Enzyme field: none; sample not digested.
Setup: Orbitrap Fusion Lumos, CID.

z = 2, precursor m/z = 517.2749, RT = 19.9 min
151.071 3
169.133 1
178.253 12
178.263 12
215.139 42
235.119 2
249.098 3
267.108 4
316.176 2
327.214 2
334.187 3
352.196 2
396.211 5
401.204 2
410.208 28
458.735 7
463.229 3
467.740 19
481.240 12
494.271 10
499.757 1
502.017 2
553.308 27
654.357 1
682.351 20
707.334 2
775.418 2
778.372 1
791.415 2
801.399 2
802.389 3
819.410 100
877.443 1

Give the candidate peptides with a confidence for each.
{"RVAPEEHPV": "99%"}

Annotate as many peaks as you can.
215.139,y2
235.119,int HP
249.098,int EH-18
267.108,int EH
327.214,b3
334.187,y3-18
352.196,y3
401.204,b7-18^2
410.208,b7^2
458.735,b8^2
463.229,y4-18
481.240,y4
553.308,b5
654.357,a6
682.351,b6
707.334,y6
778.372,y7
791.415,a7
801.399,b7-18
802.389,b7-17
819.410,b7
877.443,y8

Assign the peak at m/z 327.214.
At m/z 327.214: b3, corresponding to the first 3 residues (RVA), charge 1+.

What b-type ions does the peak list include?
b3, b5, b6, b7 and b8.